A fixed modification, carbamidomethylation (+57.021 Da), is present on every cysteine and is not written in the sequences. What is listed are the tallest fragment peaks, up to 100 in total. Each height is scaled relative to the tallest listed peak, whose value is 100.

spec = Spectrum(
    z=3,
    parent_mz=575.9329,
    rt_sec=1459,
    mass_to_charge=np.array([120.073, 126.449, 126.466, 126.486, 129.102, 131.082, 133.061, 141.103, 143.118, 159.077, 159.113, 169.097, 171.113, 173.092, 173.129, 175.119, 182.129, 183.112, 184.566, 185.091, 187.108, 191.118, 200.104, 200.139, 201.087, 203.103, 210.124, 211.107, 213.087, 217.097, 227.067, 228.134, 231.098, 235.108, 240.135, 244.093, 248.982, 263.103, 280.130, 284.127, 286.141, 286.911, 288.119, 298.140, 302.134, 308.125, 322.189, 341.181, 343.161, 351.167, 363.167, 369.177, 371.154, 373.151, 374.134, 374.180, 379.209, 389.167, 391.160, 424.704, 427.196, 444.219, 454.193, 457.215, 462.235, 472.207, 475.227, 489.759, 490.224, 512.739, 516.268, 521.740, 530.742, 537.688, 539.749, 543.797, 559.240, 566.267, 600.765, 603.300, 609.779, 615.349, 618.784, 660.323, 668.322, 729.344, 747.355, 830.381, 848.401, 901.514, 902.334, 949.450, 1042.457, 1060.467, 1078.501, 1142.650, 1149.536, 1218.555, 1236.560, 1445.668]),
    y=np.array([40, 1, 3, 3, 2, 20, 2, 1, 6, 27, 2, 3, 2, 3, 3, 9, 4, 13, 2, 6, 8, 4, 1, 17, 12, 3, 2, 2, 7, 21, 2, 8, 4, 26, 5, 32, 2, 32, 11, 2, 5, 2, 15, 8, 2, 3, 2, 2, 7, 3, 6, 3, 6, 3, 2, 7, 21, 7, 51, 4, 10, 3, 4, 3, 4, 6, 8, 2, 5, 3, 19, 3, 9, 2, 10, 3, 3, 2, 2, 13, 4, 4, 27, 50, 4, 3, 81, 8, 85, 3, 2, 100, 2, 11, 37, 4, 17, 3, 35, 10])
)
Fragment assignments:
ion	m/z
y(1) +R	175.12
y(2) +F	322.19
y(3) +G	379.21
y(4) +H	516.27
y(5) +S	603.30
y(6) +G	660.32
y(7) +S	747.36
y(7) 2+	374.18
y(8) +T	848.40
y(8) 2+	424.70
y(9) +T	949.45
y(9) 2+	475.23
y(10) +E	1078.50
y(10) 2+	539.75
y(11) +A	1149.54
y(12) +S	1236.56
y(12) 2+	618.78
y(13) 2+ +V	668.32
b(2) +FD	263.10
b(3) +Q	391.16
y(7)-H2O	729.34
y(10)-H2O 2+	530.74
y(11)-H2O 2+	566.27
y(12)-H2O	1218.56
y(12)-H2O 2+	609.78
y(14)-H2O	1445.67
b(3)-H2O	373.15
b(3)-NH3	374.13
a(2)	235.11
a(3)	363.17
internal-SA-CO	131.08
internal-SA	159.08
internal-VS-CO	159.11
internal-VS-H2O	169.10
internal-AE-CO	173.09
internal-TT-H2O	185.09
internal-VS	187.11
internal-QV-CO	200.14
internal-AE	201.09
internal-TT	203.10
internal-ET-H2O	213.09
internal-QV	228.13
internal-ET	231.10
internal-DQ	244.09
internal-SAE	288.12
internal-AET	302.13
internal-DQV	343.16
internal-SAET	389.17
Candidate peptides:
1. FDQVSAETTSGSHGFR: 0.99
Chemical formula: C73H108N22O27; Theoretical neutral mass: 1724.7754 Da; Precursor error: +0.8 ppm; Share of listed intensity explained: 78%; Bonds covered: 14 of 15; Organism: Sordaria macrospora; Observed mass: 1724.777 Da; Residues the ladder does not order: F1-D2
Looks chimeric with: VADVAQGAITGKPASVNK (3+), giving b(2) 171.11, b(3) 286.14, y(6) 615.35, y(9) 901.51, y(12) 1142.65

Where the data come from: Derived from Sordaria macrospora. The sample: strain: R19027 (wild type); genotype: wild type; genome: PRJNA391581; material: mycelium; time: 7 days; medium: BMM liquid medium; method: trypsin digestion, pH 8. Digested with trypsin.